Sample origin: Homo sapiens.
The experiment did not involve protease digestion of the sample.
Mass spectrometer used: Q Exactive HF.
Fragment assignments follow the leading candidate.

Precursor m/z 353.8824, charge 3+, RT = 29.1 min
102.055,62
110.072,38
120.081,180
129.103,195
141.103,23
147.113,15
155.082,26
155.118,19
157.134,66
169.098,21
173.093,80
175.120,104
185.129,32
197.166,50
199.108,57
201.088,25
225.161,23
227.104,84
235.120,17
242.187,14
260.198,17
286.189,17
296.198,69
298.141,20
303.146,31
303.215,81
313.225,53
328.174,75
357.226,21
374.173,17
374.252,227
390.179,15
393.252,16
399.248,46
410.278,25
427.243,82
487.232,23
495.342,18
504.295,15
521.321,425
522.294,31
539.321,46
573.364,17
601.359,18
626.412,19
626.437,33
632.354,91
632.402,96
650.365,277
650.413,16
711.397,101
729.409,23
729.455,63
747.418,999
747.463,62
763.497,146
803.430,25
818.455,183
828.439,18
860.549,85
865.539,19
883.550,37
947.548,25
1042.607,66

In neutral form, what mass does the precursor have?
Mass (neutral) 1058.625 Da, computed as (m/z − 1.00728) × 3.

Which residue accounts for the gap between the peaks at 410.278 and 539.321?
For a gap of 129.043, the match is glutamate (E), with residue mass 129.043.

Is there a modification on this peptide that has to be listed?
No, none.

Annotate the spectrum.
{"y(1) +R": 175.120, "y(2) +K": 303.215, "y(3) +A": 374.252, "y(4) +F": 521.321, "y(5) +E": 650.365, "y(6) +P": 747.418, "y(7) +A": 818.455, "b(2) +KL": 242.187, "b(3) +A": 313.225, "b(4) +P": 410.278, "b(5) +E": 539.321, "y(2)-NH3": 286.189, "y(3)-NH3": 357.226, "y(4)-NH3": 504.295, "y(5)-H2O": 632.354, "y(6)-H2O": 729.409, "b(2)-NH3": 225.161, "b(3)-NH3": 296.198, "b(4)-NH3": 393.252, "b(5)-NH3": 522.294, "internal-AP-CO": 141.103, "internal-LA-CO": 157.134, "internal-AP": 169.098, "internal-LA": 185.129, "internal-PE-CO": 199.108, "internal-PE": 227.104, "internal-APE": 298.141, "internal-PEF": 374.173, "imm(E)": 102.055, "imm(F)": 120.081}

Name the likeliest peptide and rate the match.
KLAPEFAKR
ID confidence: near certain

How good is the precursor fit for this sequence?
With a calculated m/z of 353.8818, the error comes to +1.6 ppm.